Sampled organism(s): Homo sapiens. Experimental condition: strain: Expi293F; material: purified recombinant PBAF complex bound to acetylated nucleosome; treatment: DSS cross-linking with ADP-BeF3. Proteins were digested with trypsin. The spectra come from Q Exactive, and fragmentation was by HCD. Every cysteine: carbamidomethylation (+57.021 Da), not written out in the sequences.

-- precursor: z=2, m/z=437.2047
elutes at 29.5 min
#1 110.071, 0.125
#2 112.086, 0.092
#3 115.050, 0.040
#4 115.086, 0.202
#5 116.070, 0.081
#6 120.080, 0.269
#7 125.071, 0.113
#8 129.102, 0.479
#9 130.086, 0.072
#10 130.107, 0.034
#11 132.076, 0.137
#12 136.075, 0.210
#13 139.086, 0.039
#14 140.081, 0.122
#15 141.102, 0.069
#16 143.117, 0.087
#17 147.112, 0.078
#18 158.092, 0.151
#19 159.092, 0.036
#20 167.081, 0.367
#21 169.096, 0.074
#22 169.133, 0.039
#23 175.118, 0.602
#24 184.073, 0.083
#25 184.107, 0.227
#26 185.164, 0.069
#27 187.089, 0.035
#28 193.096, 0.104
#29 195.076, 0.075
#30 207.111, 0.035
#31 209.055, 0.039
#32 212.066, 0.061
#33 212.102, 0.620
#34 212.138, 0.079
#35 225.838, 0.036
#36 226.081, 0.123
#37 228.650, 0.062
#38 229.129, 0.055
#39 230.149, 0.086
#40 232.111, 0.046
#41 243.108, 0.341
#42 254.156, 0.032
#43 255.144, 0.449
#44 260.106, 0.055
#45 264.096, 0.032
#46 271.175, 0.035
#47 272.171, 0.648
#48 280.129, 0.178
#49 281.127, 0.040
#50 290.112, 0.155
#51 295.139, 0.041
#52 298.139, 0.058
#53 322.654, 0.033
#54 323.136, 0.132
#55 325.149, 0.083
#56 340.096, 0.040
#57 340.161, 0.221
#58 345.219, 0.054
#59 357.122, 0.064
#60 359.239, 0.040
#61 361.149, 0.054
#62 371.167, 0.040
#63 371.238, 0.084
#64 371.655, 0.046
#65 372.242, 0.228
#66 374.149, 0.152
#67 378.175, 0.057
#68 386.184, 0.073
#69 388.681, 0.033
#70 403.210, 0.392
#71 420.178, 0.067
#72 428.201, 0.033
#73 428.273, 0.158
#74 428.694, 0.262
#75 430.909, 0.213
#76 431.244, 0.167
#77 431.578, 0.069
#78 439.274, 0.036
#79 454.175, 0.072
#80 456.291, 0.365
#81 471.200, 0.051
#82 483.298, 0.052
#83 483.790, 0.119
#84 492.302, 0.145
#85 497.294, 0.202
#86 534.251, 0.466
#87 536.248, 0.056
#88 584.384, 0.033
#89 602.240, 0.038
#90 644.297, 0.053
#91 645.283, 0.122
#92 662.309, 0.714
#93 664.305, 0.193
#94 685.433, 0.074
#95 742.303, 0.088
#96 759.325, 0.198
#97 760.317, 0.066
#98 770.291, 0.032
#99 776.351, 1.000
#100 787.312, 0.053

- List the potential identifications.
  1) PNQMMPR (confidence 99%)

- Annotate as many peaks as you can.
  imm R-NH3 (112.086), y1-NH3 (158.092), y1 (175.118), a2 (184.107), b2-NH3 (195.076), b2 (212.102), int(QM-CO) (232.111), int(NQ) (243.108), y2-NH3 (255.144), int(QM) (260.106), y2 (272.171), b3-NH3 (323.136), b3 (340.161), int(NQM) (374.149), y3-NH3 (386.184), y6 2+ (388.681), y3 (403.210), precursor-H2O 2+ (428.201), precursor-NH3 2+ (428.694), b4-NH3 (454.175), b4 (471.200), y4 (534.251), b5 (602.240), y5-NH3 (645.283), y5 (662.309), y6-NH3 (759.325), y6 (776.351)